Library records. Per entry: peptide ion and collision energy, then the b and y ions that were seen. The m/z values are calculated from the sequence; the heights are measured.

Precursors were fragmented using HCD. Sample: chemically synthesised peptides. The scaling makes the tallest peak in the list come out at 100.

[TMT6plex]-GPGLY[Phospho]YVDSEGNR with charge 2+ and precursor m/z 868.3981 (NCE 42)
562.26 : 100 [y5+]; 287.19 : 43 [b1+]; 346.18 : 43 [y3+]; 175.12 : 37 [y1+]; 554.35 : 31 [b4+]; 797.38 : 22 [b5+]; 441.27 : 19 [b3+]; 677.28 : 10 [y6+]
960.44 : 10 [b6+]; 939.42 : 7 [y8+]; 1174.54 : 7 [b8+]; 289.16 : 6 [y2+]; 776.35 : 6 [y7+]; 475.23 : 5 [y4+]; 1352.55 : 4 [y11+]; 384.24 : 3 [b2+]
1059.51 : 3 [b7+]; 1182.45 : 2 [y9+]; 1390.61 : 2 [b10+]; 1449.60 : 2 [y12+]; 1561.68 : 2 [b12+]; 725.31 : 1 [y12++]

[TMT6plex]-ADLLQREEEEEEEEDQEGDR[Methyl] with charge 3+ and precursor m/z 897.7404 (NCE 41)
189.13 : 100 [y1+]; 416.23 : 80 [b2+]; 529.32 : 43 [b3+]; 361.18 : 34 [y3+]; 618.28 : 31 [y5+]; 642.40 : 28 [b4+]; 301.21 : 16 [b1+]; 770.46 : 11 [b5+]
733.31 : 8 [y6+]; 490.23 : 6 [y4+]; 463.78 : 5 [b6++]; 592.83 : 5 [b8++]; 786.39 : 5 [b11++]; 850.91 : 5 [b12++]; 304.16 : 4 [y2+]; 657.35 : 4 [b9++]
721.87 : 4 [b10++]; 862.35 : 4 [y7+]; 991.40 : 4 [y8+]; 1120.44 : 3 [y9+]; 528.31 : 2 [b7++]; 915.43 : 2 [b13++]; 1249.48 : 2 [y10+]; 979.96 : 1 [b14++]

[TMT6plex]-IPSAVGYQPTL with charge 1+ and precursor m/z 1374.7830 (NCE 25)
1045.59 : 100 [b8+]; 1032.54 : 52 [y10+]; 697.44 : 35 [b5+]; 917.53 : 32 [b7+]; 343.25 : 26 [b1+]; 598.38 : 13 [b4+]; 754.47 : 13 [b6+]; 330.20 : 7 [y3+]
1243.69 : 7 [b10+]; 527.34 : 5 [b3+]; 458.26 : 4 [y4+]; 777.41 : 3 [y7+]; 440.31 : 2 [b2+]; 1142.64 : 2 [b9+]; 233.15 : 1 [y2+]; 678.35 : 1 [y6+]

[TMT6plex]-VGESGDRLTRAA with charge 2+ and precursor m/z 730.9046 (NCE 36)
774.38 : 100 [b6+]; 687.43 : 86 [y6+]; 650.86 : 63 [b10++]; 686.38 : 60 [b11++]; 515.30 : 47 [b3+]; 329.24 : 37 [b1+]; 473.76 : 22 [y9++]; 531.32 : 11 [y5+]
386.26 : 10 [b2+]; 930.48 : 10 [b7+]; 1132.57 : 10 [y11+]; 418.24 : 9 [y4+]; 659.36 : 9 [b5+]; 465.75 : 7 [b7++]; 602.33 : 7 [b4+]; 946.51 : 6 [y9+]
161.09 : 5 [y2+]; 317.19 : 5 [y3+]; 1144.62 : 5 [b9+]

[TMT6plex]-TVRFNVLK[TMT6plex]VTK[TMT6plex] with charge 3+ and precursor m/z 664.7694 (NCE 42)
376.28 : 100 [y1+]; 477.32 : 59 [y2+]; 708.96 : 50 [b8++]; 576.39 : 38 [y3+]; 331.22 : 30 [b1+]; 430.29 : 18 [b2+]; 523.87 : 18 [y5++]; 758.49 : 18 [b9++]
586.39 : 15 [b3+]; 1059.65 : 15 [b7+]; 467.33 : 11 [y4++]; 933.65 : 11 [y4+]; 703.96 : 10 [y8++]; 809.02 : 9 [b10++]; 847.50 : 9 [b5+]; 424.25 : 8 [b5++]
573.40 : 8 [y6++]; 946.57 : 8 [b6+]; 1046.73 : 8 [y5+]; 293.70 : 6 [b3++]

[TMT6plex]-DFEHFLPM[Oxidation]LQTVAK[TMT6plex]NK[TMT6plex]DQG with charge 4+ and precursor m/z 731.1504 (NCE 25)
635.36 : 100 [y13+++]; 453.22 : 79 [b5++]; 952.54 : 68 [y13++]; 509.76 : 58 [b6++]; 379.69 : 47 [b4++]; 1018.52 : 26 [b6+]; 709.92 : 21 [y9++]; 758.37 : 16 [b4+]
773.95 : 16 [y10++]; 830.49 : 16 [y11++]; 905.44 : 11 [b5+]; 609.86 : 5 [y7++]; 621.31 : 5 [b3+]; 631.81 : 5 [b8++]; 659.40 : 5 [y8++]; 673.06 : 5 [y14+++]
1009.08 : 5 [y14++]

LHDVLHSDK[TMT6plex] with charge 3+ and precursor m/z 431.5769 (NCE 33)
578.33 : 100 [b5+]; 376.28 : 47 [y1+]; 251.15 : 43 [b2+]; 358.20 : 39 [b6++]; 465.25 : 34 [b4+]; 491.30 : 30 [y2+]; 715.39 : 18 [b6+]; 521.79 : 14 [y7++]
366.18 : 9 [b3+]; 414.74 : 8 [y5++]

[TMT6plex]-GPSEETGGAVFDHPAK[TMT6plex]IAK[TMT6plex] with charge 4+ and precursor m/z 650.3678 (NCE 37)
543.38 : 100 [y6++]; 611.91 : 24 [y7++]; 742.95 : 16 [y9++]; 600.32 : 13 [b4+]; 669.42 : 12 [y8++]; 729.36 : 11 [b5+]; 1015.49 : 11 [b9+]; 494.85 : 9 [y5++]
944.45 : 8 [b8+]; 447.31 : 7 [y2+]; 408.27 : 6 [y7+++]; 376.28 : 5 [y1+]; 471.28 : 5 [b3+]; 560.40 : 5 [y3+]; 459.33 : 4 [y4++]; 495.64 : 4 [y9+++]
792.49 : 4 [y10++]; 1376.65 : 4 [b12+]; 287.19 : 3 [b1+]; 362.59 : 3 [y6+++]; 528.66 : 3 [y10+++]; 757.36 : 3 [b13++]; 830.41 : 3 [b6+]; 885.03 : 3 [y13++]
1085.74 : 3 [y6+]; 1114.56 : 3 [b10+]; 552.34 : 2 [y11+++]; 571.35 : 2 [y12+++]; 590.35 : 2 [y13+++]; 856.52 : 2 [y12++]; 887.43 : 2 [b7+]; 446.62 : 1 [y8+++]
624.04 : 1 [y14+++]; 680.36 : 1 [b16+++]; 828.01 : 1 [y11++]; 935.55 : 1 [y14++]

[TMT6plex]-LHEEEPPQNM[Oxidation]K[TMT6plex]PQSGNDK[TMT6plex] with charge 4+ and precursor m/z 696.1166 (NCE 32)
639.01 : 100 [y13+++]; 867.44 : 91 [b5+]; 482.75 : 48 [b6++]; 434.22 : 35 [b5++]; 909.48 : 30 [y12++]; 369.70 : 26 [b4++]; 796.93 : 26 [y10++]; 738.40 : 22 [b4+]
974.51 : 22 [y7+]; 376.28 : 17 [y1+]; 666.39 : 17 [y8++]; 958.01 : 17 [y13++]; 480.31 : 13 [b2+]; 487.76 : 13 [y7++]; 739.91 : 13 [y9++]; 860.96 : 13 [y11++]
305.18 : 9 [b3++]; 343.25 : 9 [b1+]; 491.30 : 9 [y2+]; 595.31 : 9 [b8++]; 603.32 : 9 [b11+++]; 606.66 : 9 [y12+++]; 609.36 : 9 [b3+]; 662.37 : 9 [y4+]
749.40 : 9 [y5+]; 652.33 : 4 [b9++]

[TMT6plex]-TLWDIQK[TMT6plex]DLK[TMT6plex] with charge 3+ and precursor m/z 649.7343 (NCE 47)
331.22 : 100 [b1+]; 745.41 : 72 [b4+]; 489.36 : 62 [y2+]; 376.28 : 55 [y1+]; 444.30 : 54 [b2+]; 604.39 : 19 [y3+]; 630.38 : 12 [b3+]; 858.49 : 8 [b5+]
601.90 : 7 [y6++]; 729.92 : 7 [b8++]; 986.55 : 6 [b6+]; 545.36 : 4 [y5++]; 481.33 : 3 [y4++]; 659.41 : 2 [y7++]; 752.45 : 2 [y8++]; 961.64 : 2 [y4+]
1089.70 : 2 [y5+]; 1317.81 : 2 [y7+]

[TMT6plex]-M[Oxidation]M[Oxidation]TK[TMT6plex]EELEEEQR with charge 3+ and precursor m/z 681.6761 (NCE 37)
303.18 : 100 [y2+]; 709.87 : 86 [y9++]; 175.12 : 41 [y1+]; 870.93 : 28 [b10++]; 561.26 : 25 [y4+]; 760.39 : 24 [y10++]; 432.22 : 21 [y3+]; 803.39 : 17 [y6+]
806.40 : 11 [b9++]; 932.43 : 10 [y7+]; 690.31 : 8 [y5+]; 1061.47 : 8 [y8+]; 677.36 : 7 [b7++]; 741.88 : 7 [b8++]; 620.82 : 5 [b6++]; 833.91 : 5 [y11++]
377.21 : 4 [b1+]; 556.30 : 4 [b5++]; 491.78 : 2 [b4++]; 934.95 : 2 [b11++]

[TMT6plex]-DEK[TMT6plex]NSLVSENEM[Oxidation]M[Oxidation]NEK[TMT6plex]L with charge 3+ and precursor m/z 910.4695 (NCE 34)
573.33 : 100 [b6++]; 622.87 : 91 [b7++]; 516.79 : 73 [b5++]; 730.90 : 47 [b9++]; 489.36 : 45 [y2+]; 666.38 : 40 [b8++]; 787.92 : 37 [b10++]; 345.20 : 34 [b1+]
852.45 : 34 [b11++]; 732.45 : 29 [y4+]; 473.27 : 20 [b4++]; 618.40 : 19 [y3+]; 1244.73 : 12 [b7+]; 474.24 : 11 [b2+]; 1145.66 : 11 [b6+]; 945.54 : 8 [b4+]
1032.57 : 8 [b5+]; 416.25 : 6 [b3++]; 879.48 : 5 [y5+]; 1331.76 : 5 [b8+]; 831.50 : 4 [b3+]; 1460.80 : 3 [b9+]; 925.96 : 2 [b12++]; 1574.84 : 2 [b10+]
1703.89 : 2 [b11+]; 513.76 : 1 [y6++]